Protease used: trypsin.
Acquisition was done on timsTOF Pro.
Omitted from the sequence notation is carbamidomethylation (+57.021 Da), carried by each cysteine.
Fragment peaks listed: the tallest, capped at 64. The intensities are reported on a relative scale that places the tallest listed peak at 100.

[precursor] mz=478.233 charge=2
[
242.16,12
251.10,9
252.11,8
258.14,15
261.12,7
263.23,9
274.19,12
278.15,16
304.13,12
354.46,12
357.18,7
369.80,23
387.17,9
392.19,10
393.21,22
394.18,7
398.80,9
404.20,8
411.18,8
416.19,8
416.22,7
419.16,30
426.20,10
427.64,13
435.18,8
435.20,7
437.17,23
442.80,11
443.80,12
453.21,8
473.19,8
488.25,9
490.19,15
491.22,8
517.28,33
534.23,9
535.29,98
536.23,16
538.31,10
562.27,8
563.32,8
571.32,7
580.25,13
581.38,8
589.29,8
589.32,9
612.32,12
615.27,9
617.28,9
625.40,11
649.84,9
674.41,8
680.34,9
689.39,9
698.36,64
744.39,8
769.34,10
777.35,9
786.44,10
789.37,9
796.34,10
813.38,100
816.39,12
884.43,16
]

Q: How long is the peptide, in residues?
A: Length: 9 residues.

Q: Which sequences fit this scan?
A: AADYGTVMK
Conf.: high
Next best: n/a

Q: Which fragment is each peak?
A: y2 at 278.15 | internal DYGT at 437.17 | y5-18 at 517.28 | y5 at 535.29 | y6-18 at 680.34 | y6 at 698.36 | y7-17 at 796.34 | y7 at 813.38 | y8 at 884.43